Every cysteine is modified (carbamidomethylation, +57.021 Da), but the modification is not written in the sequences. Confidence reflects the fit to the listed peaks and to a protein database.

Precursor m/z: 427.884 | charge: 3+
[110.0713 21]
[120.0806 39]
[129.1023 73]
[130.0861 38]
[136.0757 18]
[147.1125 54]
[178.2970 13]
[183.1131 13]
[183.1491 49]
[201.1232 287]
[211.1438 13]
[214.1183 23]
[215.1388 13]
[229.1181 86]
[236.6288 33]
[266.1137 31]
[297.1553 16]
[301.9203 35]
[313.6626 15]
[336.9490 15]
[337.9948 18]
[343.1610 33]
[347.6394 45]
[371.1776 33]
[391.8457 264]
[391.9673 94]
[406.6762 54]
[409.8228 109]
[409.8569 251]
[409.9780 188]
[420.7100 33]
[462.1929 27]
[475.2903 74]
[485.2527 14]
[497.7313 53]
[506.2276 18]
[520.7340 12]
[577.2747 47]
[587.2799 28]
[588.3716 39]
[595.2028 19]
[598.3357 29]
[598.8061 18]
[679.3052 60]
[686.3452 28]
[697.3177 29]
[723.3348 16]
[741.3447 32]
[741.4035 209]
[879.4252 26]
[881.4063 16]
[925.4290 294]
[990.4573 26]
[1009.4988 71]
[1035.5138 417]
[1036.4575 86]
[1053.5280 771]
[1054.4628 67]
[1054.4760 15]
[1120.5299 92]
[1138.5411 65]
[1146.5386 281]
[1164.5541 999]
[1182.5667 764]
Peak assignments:
| m/z | ion |
|---|---|
| 1164.55 | y11-H2O |
| 1053.53 | y10 |
| 1182.57 | y11 |
| 1035.51 | y10-H2O |
| 201.12 | a2 |
| 229.12 | b2 |
| 475.29 | y4 |
| 129.10 | y1-H2O |
| 147.11 | y1 |
| 588.37 | y5 |
| 130.09 | y1-NH3 |
| 343.16 | b4 |
| 420.71 | y7++ |
| 371.18 | y6++ |
| 741.34 | y6 |
| 214.12 | int GGV |
| 723.33 | y6-H2O |
| 215.14 | int TL |
Assignment: VEGGVVDLNTLK and a calcium ion in place of two protons (+37.947 Da), position not fixed by the fragments 90%

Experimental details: The digestion used trypsin. Mass spectrometer used: Orbitrap Fusion Lumos. Fragment m/z values are singly charged equivalents where a charge could be assigned, and as recorded otherwise.